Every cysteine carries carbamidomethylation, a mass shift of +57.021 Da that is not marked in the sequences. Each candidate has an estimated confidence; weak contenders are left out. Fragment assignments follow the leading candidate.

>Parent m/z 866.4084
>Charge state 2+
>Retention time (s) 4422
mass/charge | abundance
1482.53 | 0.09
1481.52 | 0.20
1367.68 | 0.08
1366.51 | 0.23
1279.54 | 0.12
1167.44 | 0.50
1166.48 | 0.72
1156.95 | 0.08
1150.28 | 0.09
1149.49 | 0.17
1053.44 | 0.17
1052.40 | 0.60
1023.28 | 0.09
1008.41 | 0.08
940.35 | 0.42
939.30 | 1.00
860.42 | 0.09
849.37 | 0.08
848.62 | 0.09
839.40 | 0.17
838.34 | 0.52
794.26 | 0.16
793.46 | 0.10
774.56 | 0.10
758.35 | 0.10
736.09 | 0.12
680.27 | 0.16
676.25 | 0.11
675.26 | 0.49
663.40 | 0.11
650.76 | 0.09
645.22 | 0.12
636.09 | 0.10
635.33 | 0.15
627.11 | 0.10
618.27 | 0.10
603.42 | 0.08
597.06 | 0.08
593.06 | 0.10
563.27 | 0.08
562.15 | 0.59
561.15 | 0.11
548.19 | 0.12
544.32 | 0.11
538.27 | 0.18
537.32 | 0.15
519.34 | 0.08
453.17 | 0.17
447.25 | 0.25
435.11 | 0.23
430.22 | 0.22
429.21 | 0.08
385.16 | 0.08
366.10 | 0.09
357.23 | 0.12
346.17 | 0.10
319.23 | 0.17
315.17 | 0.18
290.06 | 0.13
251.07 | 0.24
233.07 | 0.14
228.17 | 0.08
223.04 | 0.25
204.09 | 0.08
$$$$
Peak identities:
204.09,y2 +GK
319.23,y3 +D
447.25,y4 +Q
562.15,y5 +D
675.26,y6 +L
838.34,y7 +Y
939.30,y8 +T
1052.40,y9 +L
1166.48,y10 +N
1279.54,y11 +L
1366.51,y12 +S
1481.52,y13 +D
251.07,b2 +YS
366.10,b3 +D
453.17,b4 +S
680.27,b6 +LN
793.46,b7 +L
429.21,y4-H2O
430.22,y4-NH3
1149.49,y10-NH3
233.07,b2-H2O
435.11,b4-H2O
548.19,b5-H2O
663.40,b6-NH3
223.04,a2
538.27,a5
563.27,y5 iso1
676.25,y6 iso1
839.40,y7 iso1
940.35,y8 iso1
1053.44,y9 iso1
1167.44,y10 iso1
1367.68,y12 iso1
1482.53,y13 iso1
Peptide candidates: {"YSDSLNLTYLDQDGK": "confident, 99%"}
PTMs: none
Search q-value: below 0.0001
From protein: Proline--tRNA ligase (proS, D6GST7)
Measured neutral mass: 1730.802 Da
Residues whose order the peaks leave open: Y1-S2, G14-K15

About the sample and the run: Species: Filifactor alocis. Plate-grown cells (FAA, anaerobic, 3 days) suspended in PBS, digested with PreOmics iST kit; nano-LC C18 (EASY-Spray) 110 min gradient, Orbitrap Fusion DDA, HCD ion trap MS/MS; pooled reference sample for Progenesis label-free quantification. Sample details: material: cells; medium: fastidious anaerobe agar; time: 3 days; extract: tryptic digest (PreOmics iST). The digest was prepared with trypsin. The measurements used Orbitrap Fusion as the mass spectrometer and HCD for fragmentation. Fragments were measured at unit resolution, so match them within 0.5 m/z.